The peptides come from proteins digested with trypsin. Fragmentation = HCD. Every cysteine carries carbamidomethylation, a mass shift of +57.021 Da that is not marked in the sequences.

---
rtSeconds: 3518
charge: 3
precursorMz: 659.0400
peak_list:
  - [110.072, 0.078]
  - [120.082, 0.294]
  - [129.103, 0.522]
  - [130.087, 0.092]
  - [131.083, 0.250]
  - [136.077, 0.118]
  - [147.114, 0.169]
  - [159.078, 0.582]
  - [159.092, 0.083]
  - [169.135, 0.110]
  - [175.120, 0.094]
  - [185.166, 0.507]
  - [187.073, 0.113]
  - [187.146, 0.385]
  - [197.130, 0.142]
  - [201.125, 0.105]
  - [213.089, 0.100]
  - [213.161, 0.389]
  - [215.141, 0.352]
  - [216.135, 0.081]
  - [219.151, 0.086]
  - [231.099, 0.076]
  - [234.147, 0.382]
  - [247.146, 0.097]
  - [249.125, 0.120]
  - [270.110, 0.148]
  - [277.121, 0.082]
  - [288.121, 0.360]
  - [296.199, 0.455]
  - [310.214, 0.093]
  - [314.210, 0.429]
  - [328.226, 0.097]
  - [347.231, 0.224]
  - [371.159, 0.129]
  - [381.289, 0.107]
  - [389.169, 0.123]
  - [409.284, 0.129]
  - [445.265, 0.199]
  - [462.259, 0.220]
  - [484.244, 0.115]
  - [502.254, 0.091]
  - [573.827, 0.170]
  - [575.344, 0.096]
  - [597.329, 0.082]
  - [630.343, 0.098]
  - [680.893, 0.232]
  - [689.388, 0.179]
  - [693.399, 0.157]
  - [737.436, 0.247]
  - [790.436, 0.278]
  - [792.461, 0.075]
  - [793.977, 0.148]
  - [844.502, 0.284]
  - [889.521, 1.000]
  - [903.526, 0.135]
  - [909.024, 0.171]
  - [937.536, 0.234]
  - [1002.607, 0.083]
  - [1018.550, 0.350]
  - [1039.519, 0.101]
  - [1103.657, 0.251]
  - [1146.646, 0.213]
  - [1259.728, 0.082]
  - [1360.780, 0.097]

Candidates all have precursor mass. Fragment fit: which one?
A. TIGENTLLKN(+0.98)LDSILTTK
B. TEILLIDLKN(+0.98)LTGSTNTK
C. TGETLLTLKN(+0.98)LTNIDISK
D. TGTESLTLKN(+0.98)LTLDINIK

Best fit: C

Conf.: 99%
Ions assigned: 129.103 [y1-H2O], 130.087 [y1-NH3], 131.083 [a2], 147.114 [y1], 159.078 [b2], 187.073 [int. GE], 187.146 [int. TL-CO], 197.130 [int. TL-H2O], 201.125 [int. IS], 213.089 [int. ET-H2O], 215.141 [int. TL], 216.135 [y2-H2O], 231.099 [int. ET], 234.147 [y2], 270.110 [b3-H2O], 288.121 [b3], 310.214 [int. TLL-H2O], 328.226 [int. TLL], 347.231 [y3], 371.159 [b4-H2O], 389.169 [b4], 462.259 [y4], 484.244 [b5-H2O], 502.254 [b5], 573.827 [y10 2+], 575.344 [y5], 597.329 [b6-H2O], 680.893 [y12 2+], 689.388 [y6], 737.436 [y13 2+], 790.436 [y7], 793.977 [y14 2+], 844.502 [y15 2+], 903.526 [y8], 909.024 [y16 2+], 937.536 [y17 2+], 1018.550 [y9], 1146.646 [y10], 1259.728 [y11], 1360.780 [y12]